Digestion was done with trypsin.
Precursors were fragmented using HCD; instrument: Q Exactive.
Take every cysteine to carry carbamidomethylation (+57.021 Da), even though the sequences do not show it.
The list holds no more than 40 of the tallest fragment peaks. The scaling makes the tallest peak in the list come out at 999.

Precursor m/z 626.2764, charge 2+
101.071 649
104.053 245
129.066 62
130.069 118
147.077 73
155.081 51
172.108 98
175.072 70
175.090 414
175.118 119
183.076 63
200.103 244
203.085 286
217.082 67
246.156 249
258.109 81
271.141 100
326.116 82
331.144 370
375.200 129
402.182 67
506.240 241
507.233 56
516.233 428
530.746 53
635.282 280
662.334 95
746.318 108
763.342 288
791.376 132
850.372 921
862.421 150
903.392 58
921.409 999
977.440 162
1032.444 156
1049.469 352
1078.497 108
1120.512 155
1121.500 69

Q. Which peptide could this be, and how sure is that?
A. MAQASQEMEAR
Reliability: confident

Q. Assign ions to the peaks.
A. 101.07 [imm(Q)], 104.05 [imm(M)], 172.11 [int AQ-CO], 175.09 [a(2)], 175.12 [y(1)], 200.10 [int AQ], 203.09 [b(2)], 246.16 [y(2)], 258.11 [int QE], 271.14 [int AQA], 331.14 [b(3)], 375.20 [y(3)], 402.18 [b(4)], 506.24 [y(4)], 516.23 [y(9)-H2O^2], 635.28 [y(5)], 746.32 [b(7)], 763.34 [y(6)], 850.37 [y(7)], 903.39 [y(8)-H2O], 921.41 [y(8)], 1032.44 [y(9)-NH3], 1049.47 [y(9)], 1120.51 [y(10)]

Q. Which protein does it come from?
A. Sad1 and UNC84 domain containing 2 (SUN2, A0A8V0YMK5, Gallus gallus), residues 358 to 368.

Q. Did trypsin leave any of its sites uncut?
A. No.

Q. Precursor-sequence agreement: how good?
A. Error in ppm: -0.1 (calculated m/z 626.2765).